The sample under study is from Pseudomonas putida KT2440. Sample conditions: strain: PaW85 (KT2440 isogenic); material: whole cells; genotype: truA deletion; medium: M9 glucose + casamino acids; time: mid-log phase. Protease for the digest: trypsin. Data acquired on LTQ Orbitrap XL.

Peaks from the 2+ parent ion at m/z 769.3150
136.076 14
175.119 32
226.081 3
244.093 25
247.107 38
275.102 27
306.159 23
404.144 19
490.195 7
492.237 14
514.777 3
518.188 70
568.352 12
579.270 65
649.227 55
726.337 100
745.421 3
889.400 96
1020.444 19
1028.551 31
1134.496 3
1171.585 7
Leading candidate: (-17.03)-QYENMYFSWMR [99%]
Modifications: cyclisation to pyroglutamate on the N-terminus
Formula: C71H92N16O19S2
Calculated mass: 1536.6166 Da
Error: -0.8 ppm
Bonds covered: 9 of 10
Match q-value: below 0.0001
Organism: Pseudomonas putida
Neutral mass: 1536.615 Da
Residues whose order the peaks leave open: Q1-Y2
Fragment ions: 175.119 [y1]; 306.159 [y2]; 492.237 [y3]; 579.270 [y4]; 726.337 [y5]; 889.400 [y6]; 1020.444 [y7]; 275.102 [b2]; 404.144 [b3]; 518.188 [b4]; 649.227 [b5]; 247.107 [a2]; 490.195 [a4]; 226.081 [EN-H2O internal]; 244.093 [EN internal]; 136.076 [imm. Y]